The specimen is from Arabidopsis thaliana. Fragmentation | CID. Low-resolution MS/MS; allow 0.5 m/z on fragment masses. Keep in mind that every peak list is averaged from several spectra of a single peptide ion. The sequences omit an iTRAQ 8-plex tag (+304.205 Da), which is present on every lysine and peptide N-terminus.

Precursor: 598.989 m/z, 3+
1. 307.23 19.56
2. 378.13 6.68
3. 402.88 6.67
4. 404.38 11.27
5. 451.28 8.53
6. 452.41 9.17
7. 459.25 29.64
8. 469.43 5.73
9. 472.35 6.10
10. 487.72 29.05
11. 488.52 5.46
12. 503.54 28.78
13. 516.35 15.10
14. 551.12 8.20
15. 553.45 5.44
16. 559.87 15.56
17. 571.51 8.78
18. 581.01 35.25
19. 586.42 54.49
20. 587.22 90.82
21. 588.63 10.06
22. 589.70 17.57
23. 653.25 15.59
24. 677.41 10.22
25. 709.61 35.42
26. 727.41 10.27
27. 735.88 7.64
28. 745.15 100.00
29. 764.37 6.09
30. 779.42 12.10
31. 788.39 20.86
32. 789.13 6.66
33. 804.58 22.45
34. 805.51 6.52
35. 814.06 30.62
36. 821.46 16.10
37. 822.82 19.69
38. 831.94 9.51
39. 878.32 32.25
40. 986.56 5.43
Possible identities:
  VVPGFLGGSADLASSN	secure
Mods: only the fixed ones; Calculated mass: 1793.9466 Da; Share of listed intensity explained: 55%; Protein match: Transketolase-1, chloroplastic (TKL-1, Q8RWV0); Taxon: Arabidopsis thaliana
Fragment matches:
307.23,y3+
378.13,y4+
677.41,y7+
764.37,y8+
821.46,y9+
878.32,y10+
404.38,b1+
503.54,b2+
804.58,b5+
516.35,b8++
559.87,b9++
653.25,b11++
709.61,b12++
745.15,b13++
788.39,b14++
831.94,b15++
551.12,b9-H2O++
586.42,b10-H2O++
805.51,b5+ iso1